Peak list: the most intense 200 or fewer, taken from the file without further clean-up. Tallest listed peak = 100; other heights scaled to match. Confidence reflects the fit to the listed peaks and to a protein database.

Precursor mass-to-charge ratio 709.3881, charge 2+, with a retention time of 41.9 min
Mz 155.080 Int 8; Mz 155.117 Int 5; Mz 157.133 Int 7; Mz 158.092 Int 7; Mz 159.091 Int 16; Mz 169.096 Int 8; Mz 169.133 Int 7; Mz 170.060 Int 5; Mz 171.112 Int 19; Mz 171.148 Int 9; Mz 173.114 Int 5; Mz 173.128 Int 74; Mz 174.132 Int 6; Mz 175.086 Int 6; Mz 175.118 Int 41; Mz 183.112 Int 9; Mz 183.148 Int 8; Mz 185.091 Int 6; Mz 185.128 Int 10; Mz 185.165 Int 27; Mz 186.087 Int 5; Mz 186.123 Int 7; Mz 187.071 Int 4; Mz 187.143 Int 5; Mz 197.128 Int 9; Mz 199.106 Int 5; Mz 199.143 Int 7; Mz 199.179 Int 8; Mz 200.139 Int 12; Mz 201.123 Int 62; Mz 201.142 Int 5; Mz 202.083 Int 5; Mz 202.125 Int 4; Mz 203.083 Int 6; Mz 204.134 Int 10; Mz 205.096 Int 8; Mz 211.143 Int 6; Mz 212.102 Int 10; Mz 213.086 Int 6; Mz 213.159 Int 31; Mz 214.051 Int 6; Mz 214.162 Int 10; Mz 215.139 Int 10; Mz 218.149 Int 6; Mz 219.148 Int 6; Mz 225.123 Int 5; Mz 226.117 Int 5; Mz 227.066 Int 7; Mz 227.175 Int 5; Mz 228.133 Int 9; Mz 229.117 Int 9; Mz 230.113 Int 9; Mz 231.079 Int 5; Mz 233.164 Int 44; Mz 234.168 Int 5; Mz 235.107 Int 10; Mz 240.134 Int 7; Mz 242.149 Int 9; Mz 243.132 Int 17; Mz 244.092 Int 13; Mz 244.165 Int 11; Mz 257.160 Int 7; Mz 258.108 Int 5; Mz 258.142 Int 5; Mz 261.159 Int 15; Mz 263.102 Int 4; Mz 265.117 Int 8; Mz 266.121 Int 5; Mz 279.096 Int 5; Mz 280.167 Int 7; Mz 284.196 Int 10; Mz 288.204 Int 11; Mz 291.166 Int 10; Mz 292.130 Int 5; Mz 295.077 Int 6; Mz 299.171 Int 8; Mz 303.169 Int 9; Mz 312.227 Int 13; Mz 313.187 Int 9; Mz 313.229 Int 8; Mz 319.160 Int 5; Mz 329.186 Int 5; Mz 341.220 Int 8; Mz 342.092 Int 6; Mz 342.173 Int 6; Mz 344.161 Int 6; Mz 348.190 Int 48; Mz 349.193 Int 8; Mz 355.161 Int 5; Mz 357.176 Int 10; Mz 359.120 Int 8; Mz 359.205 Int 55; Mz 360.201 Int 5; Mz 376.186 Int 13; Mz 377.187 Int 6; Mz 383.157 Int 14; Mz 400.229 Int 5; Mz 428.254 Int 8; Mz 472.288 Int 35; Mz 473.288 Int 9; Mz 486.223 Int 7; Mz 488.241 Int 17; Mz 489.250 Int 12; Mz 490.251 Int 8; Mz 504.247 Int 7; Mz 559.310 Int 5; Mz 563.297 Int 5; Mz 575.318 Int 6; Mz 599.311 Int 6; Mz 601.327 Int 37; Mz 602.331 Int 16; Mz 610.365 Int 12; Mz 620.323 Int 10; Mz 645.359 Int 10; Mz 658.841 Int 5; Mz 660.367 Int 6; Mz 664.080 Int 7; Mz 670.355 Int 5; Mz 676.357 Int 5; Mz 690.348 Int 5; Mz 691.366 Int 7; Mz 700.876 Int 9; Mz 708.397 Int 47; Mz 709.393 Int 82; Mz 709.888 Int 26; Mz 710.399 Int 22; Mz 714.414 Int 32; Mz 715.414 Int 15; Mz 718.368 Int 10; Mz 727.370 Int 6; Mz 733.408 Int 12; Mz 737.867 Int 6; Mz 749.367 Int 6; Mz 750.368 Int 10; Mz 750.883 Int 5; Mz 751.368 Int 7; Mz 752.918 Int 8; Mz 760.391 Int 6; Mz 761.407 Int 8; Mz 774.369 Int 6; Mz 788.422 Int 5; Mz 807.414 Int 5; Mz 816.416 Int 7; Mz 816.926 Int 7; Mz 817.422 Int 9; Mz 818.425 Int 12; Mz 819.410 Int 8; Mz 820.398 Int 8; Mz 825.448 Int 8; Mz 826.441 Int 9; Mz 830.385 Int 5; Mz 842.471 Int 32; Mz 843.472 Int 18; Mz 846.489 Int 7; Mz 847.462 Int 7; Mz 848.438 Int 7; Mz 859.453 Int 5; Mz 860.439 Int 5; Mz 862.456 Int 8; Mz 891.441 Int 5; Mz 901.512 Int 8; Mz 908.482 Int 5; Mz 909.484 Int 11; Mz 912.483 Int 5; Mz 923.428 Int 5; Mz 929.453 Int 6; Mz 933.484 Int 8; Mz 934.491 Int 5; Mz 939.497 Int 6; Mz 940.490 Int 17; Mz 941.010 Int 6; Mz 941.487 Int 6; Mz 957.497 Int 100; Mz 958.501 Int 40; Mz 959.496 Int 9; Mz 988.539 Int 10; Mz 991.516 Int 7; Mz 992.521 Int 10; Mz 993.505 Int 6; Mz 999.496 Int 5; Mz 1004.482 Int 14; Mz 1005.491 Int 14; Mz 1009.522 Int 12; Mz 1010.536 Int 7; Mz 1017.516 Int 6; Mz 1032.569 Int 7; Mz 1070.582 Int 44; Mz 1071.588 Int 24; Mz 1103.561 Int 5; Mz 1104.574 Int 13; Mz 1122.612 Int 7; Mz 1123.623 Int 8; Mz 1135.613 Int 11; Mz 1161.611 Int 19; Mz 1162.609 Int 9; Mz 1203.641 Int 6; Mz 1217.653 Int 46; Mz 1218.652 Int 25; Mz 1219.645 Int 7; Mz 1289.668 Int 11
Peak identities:
y1-NH3: 158.092
a2: 173.128
a2 isotope: 174.132
y1: 175.118
b2-H2O: 183.112
int. LP-CO: 183.148
int. PS: 185.091
b2: 201.123
b2 isotope: 202.125
int. LP: 211.143
int. LE-CO: 215.139
int. LE-H2O: 225.123
int. ID: 229.117
int. IF-CO: 233.164
int. IF-CO isotope: 234.168
int. QL: 242.149
int. LE: 243.132
int. DQ: 244.092
int. IF: 261.159
y3-NH3: 342.173
b3: 348.190
b3 isotope: 349.193
int. IDQ: 357.176
y3: 359.205
int. FID: 376.186
int. FID isotope: 377.187
y4: 472.288
y4 isotope: 473.288
int. FIDQ: 504.247
y5: 601.327
y5 isotope: 602.331
prec-NH3 2+: 700.876
y6: 714.414
y6 isotope: 715.414
y7-NH3: 825.448
y7: 842.471
y7 isotope: 843.472
b8-NH3: 929.453
y8-H2O: 939.497
y8: 957.497
y8 isotope: 958.501
y8 2nd isotope: 959.496
y9: 1070.582
y9 isotope: 1071.588
y10: 1217.653
y10 isotope: 1218.652
y10 2nd isotope: 1219.645
Proposed sequence: SIFIDQLELPSR
Probability correct: 99%
Mods: none
Formula: C64H104N16O20
Monoisotopic mass: 1416.7613 Da
Precursor error: +0.3 ppm
Explained intensity: 43%
Bonds covered: 9 of 11
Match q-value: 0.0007
Measured neutral mass: 1416.762 Da
Order not fixed by the main ion series: S1-I2, P10-S11

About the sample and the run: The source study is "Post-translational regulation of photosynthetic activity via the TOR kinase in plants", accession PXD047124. Sample from Nicotiana benthamiana. The sample: material: leaf; treatment: biotin labelling; time: 30 min; extract: streptavidin enrichment of biotinylated proteins. Enzymatic digestion was performed using trypsin. Note that the data were acquired on Q Exactive with HCD fragmentation.